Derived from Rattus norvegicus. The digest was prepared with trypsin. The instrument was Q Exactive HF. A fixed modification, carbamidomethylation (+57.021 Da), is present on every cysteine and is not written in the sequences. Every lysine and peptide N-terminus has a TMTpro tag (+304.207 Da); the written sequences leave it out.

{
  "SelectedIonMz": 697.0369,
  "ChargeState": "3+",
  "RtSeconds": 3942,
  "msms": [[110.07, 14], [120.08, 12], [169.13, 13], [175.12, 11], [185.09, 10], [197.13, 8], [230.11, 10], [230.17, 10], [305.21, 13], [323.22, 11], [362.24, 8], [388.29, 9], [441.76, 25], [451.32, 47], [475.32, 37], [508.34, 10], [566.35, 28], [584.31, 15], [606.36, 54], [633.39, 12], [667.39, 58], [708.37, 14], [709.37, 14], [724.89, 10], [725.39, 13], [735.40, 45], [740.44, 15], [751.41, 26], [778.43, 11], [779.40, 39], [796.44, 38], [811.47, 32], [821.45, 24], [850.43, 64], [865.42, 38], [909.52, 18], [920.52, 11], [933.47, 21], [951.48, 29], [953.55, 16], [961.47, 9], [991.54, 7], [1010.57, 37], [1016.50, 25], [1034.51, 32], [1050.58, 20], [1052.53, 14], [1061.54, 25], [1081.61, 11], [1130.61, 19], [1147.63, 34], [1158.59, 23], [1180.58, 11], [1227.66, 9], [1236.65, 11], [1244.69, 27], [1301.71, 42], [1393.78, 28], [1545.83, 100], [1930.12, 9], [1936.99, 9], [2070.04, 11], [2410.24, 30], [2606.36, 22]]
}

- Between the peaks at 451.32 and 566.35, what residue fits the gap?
  Observed 115.03, residue mass 115.03, matched to aspartate (D).

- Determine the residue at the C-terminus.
  Lysine (K).

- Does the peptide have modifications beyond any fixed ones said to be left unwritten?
  No.

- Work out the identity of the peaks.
  - 305.21: intact tag
- 362.24: b1
- 451.32: y1
- 475.32: b2
- 566.35: y2
- 606.36: b3
- 667.39: y3
- 735.40: b4
- 778.43: y4-H2O
- 779.40: y4-NH3
- 796.44: y4
- 850.43: b5
- 909.52: y5
- 933.47: b6-H2O
- 951.48: b6
- 1034.51: b7-H2O
- 1052.53: b7
- 1180.58: b8

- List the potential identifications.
  1. GLMEDTTQLETDK, almost certain, 99%

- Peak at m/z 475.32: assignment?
  The peak at m/z 475.32 belongs to b2, i.e. the first 2 residues (GL), charge 1+.

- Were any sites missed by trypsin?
  None were missed.

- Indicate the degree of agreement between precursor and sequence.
  The theoretical value, m/z 697.0375, yields a relative error of -0.8 ppm.

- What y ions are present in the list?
  y1, y2, y3, y4 and y5.